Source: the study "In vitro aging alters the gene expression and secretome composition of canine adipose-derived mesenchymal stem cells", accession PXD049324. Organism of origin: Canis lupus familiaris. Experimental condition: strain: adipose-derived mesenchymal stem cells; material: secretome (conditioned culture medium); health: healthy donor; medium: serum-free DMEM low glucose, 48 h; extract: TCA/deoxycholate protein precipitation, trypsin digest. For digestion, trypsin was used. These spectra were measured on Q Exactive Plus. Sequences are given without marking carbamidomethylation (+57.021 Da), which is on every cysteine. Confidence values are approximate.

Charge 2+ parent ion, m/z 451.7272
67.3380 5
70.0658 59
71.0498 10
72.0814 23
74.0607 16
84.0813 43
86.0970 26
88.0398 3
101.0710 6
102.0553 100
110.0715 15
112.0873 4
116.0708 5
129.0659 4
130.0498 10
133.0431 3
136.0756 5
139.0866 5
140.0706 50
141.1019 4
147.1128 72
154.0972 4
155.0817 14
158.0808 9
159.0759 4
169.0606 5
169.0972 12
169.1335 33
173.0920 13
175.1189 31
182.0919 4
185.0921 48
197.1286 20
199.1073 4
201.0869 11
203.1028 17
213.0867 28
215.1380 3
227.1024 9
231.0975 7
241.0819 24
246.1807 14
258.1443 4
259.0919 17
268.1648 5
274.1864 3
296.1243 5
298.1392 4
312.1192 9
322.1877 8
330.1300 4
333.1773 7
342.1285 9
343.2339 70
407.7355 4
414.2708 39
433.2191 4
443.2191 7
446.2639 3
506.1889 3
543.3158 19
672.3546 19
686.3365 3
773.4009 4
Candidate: ETEEAPVK
Probability correct: 0.99
Modified residues: none
Chemical formula: C38H63N9O16
Theoretical neutral mass: 901.4393 Da
Matched intensity: 67%
Protein match: Microtubule-associated protein (MAP4, A0A8C0P3H4)
Protein positions: 429-436
Measured neutral mass: 901.440 Da
Order taken from the database: none
Ion assignments:
| m/z | ion |
|---|---|
| 70.0658 | immonium P |
| 72.0814 | immonium V |
| 74.0607 | immonium T |
| 84.0813 | immonium K-NH3 |
| 102.0553 | a1 |
| 141.1019 | int(AP-CO) |
| 147.1128 | y1 |
| 169.0972 | int(AP) |
| 169.1335 | int(PV-CO) |
| 173.0920 | int(EA-CO) |
| 197.1286 | int(PV) |
| 201.0869 | int(EA) |
| 203.1028 | a2 |
| 213.0867 | b2-H2O |
| 231.0975 | b2 |
| 241.0819 | int(EE-H2O) |
| 246.1807 | y2 |
| 259.0919 | int(EE) |
| 268.1648 | int(APV) |
| 298.1392 | int(EAP) |
| 312.1192 | int(EEA-H2O) |
| 330.1300 | int(EEA) |
| 342.1285 | b3-H2O |
| 343.2339 | y3 |
| 414.2708 | y4 |
| 543.3158 | y5 |
| 672.3546 | y6 |
| 773.4009 | y7 |